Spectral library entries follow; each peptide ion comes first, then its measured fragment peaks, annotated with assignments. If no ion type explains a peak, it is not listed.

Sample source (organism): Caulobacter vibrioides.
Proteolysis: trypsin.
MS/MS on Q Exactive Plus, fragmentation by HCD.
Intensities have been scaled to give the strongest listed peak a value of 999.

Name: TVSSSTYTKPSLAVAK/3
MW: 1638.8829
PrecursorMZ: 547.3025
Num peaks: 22
129.102 273 y1-18
130.086 52 y1-17
136.076 63 imm. Y
147.076 30 internal-SS-28
147.113 84 y1
171.112 27 internal-AV
173.128 999 a2
175.071 44 internal-SS
200.140 16 y2-18
201.123 176 b2
218.150 105 y2
230.150 41 internal-TK
317.219 29 y3
369.213 35 internal-PSLA
468.283 25 internal-PSLAV
633.358 36 y12(2+)
676.873 35 y13(2+)
685.425 161 y7
720.391 133 y14(2+)
813.519 40 y8
914.564 64 y9
1077.630 35 y10
Confidence: 99%

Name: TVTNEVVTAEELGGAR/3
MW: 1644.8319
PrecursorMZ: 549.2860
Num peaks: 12
158.092 115 y1-17
173.129 671 a2
175.119 974 y1
201.124 120 b2
303.177 151 y3
345.139 171 internal-TNE
360.197 999 y4
473.284 391 y5
602.328 201 y6
731.366 208 y7
802.403 209 y8
903.457 365 y9
Confidence: 99%

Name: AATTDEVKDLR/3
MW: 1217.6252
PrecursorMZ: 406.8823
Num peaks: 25
86.097 157 imm. L/I
112.088 83 imm. R-17
115.087 716 a2
143.082 262 b2
175.107 88 internal-TT-28
175.119 130 y1
185.092 41 internal-TT-18
203.102 38 internal-TT
217.082 48 internal-TD
245.077 40 internal-DE
288.203 999 y2
300.118 35 internal-TTD-18
315.699 52 y5(2+)
318.130 30 internal-TTD
403.231 165 y3
437.735 90 y7(2+)
447.170 48 internal-TTDE
488.260 134 y8(2+)
531.324 131 y4
538.783 137 y9(2+)
565.296 87 y10-18(2+)
630.391 153 y5
759.433 39 y6
874.459 128 y7
975.503 84 y8
Confidence: 99%

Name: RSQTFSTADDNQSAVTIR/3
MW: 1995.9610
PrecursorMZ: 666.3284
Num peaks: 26
175.119 246 y1
230.076 51 internal-DN
231.062 51 internal-DD
288.118 50 internal-TAD
288.201 75 y2
389.251 453 y3
455.235 57 b4-18
473.247 278 b4
488.321 314 y4
559.355 508 y5
592.321 75 a5
620.314 359 b5
646.388 999 y6
676.298 61 b12(2+)
689.328 85 y13(2+)
707.345 234 b6
757.424 71 y7-17
774.444 265 y7
780.401 92 a7
790.388 201 b7-18
808.393 211 b7
851.435 96 a8
879.436 214 b8
994.460 213 b9
1109.486 233 b10
1118.549 97 y10
Confidence: 99%

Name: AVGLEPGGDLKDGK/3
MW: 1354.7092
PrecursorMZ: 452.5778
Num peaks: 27
102.055 97 imm. E
129.102 113 y1-18
130.087 22 y1-17
143.118 999 a2
147.113 33 y1
155.082 12 internal-PG
171.113 375 b2
186.123 12 y2-18
204.134 131 y2
228.134 42 b3
230.078 20 internal-GGD
280.674 11 y5(2+)
300.156 11 internal-GLE
319.160 38 y3
327.129 37 internal-PGGD
434.729 28 y9-18(2+)
440.213 13 internal-PGGDL
443.735 231 y9(2+)
447.254 36 y4
499.249 59 y10-18(2+)
560.342 51 y5
568.306 32 internal-PGGDLK
593.308 12 y12(2+)
732.384 28 y7
789.406 88 y8
868.444 22 y9-18
886.461 197 y9
Confidence: 99%